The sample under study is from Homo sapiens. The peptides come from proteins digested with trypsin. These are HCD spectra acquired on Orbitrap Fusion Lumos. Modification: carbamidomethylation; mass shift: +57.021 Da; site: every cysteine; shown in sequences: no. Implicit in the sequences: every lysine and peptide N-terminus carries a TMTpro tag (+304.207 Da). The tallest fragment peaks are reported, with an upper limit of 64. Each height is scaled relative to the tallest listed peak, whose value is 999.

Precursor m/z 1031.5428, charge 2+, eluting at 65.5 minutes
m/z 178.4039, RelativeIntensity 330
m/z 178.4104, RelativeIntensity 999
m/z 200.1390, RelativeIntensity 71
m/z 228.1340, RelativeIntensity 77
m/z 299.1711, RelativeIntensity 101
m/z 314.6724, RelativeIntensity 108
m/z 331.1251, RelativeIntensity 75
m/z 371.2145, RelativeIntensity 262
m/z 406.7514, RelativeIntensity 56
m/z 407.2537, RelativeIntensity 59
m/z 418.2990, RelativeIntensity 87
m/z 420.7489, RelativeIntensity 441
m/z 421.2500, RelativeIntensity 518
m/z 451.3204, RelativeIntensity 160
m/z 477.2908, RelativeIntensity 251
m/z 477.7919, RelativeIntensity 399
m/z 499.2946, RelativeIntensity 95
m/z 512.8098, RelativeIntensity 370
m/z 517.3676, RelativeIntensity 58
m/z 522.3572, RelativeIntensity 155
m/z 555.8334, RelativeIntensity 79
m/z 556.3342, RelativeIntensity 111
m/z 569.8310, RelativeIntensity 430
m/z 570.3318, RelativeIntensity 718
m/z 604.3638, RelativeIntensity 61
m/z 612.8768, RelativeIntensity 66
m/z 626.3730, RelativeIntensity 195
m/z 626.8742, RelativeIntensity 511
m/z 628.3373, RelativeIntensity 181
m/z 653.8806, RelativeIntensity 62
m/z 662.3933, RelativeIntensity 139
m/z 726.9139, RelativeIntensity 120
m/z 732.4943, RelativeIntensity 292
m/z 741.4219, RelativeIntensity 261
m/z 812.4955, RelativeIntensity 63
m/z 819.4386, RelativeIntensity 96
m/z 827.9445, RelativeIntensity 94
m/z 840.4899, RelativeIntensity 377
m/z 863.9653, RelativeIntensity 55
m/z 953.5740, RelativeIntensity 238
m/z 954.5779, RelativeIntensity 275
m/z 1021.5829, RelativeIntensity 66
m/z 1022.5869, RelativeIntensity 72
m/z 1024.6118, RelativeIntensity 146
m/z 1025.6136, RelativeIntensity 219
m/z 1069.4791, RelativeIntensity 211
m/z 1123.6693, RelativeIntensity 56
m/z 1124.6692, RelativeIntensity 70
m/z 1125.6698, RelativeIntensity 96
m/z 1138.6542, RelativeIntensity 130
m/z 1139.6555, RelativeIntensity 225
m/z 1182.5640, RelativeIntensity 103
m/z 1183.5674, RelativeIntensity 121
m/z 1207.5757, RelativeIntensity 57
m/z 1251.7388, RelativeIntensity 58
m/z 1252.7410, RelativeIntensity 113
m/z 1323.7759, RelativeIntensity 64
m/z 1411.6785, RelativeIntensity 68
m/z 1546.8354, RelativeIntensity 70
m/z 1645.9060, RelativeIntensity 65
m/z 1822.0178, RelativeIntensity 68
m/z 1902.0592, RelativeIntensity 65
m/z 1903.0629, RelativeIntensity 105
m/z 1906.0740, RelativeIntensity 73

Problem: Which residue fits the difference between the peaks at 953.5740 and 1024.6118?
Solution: The residue matching the gap of 71.0378 is alanine (A), residue mass 71.0371.

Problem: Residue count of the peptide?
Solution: 17 residues.

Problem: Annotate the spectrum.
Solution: b2 = 499.29; b3 = 628.34; b4 = 741.42; b5 = 840.49; b6 = 953.57; b7 = 1024.61; b8 = 1138.65; b8^2 = 569.83; b9 = 1251.74; b9^2 = 626.37; a5 = 812.50; b6 M+1 = 954.58

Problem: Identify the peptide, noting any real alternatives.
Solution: GHELVLANIAESDAGVY (99%)

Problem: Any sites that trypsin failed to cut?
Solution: No.